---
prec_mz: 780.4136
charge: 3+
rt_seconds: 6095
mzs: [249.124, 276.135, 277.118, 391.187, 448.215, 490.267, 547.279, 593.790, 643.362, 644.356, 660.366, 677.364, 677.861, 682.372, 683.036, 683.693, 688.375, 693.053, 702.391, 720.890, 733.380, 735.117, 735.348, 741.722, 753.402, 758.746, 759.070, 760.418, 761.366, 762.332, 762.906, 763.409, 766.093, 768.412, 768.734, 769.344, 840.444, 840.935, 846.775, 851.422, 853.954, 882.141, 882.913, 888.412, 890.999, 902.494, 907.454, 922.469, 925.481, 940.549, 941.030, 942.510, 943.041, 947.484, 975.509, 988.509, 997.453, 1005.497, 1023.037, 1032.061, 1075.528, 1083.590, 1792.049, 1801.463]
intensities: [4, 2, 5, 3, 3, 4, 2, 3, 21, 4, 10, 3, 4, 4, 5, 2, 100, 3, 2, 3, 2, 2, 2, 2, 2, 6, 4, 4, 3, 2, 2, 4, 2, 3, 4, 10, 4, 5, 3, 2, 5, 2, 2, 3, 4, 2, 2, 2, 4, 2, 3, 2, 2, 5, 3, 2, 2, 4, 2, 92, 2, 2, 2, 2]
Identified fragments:
391.187  y3
490.267  y4
660.366  y6
902.494  y8
677.364  y12++
1032.061  y19++
688.375  y19+++
277.118  b2
840.444  b15++
925.481  b17++
1023.037  y19-H2O++
249.124  a2
677.861  y12++ isotope
Peptide: FQ(deam)PGETVLIHVTNELGLVESR, 45%
Neutral mass: 2338.219 Da

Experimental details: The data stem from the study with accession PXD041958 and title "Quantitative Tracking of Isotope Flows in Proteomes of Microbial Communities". The sample: organism: acid mine drainage microbial community; material: biofilm; time: time point 0; setting: laboratory bioreactor, 40 °C, aerobic. Digestion of the proteins employed trypsin. Precursors were fragmented using CID; instrument: LTQ Orbitrap Velos.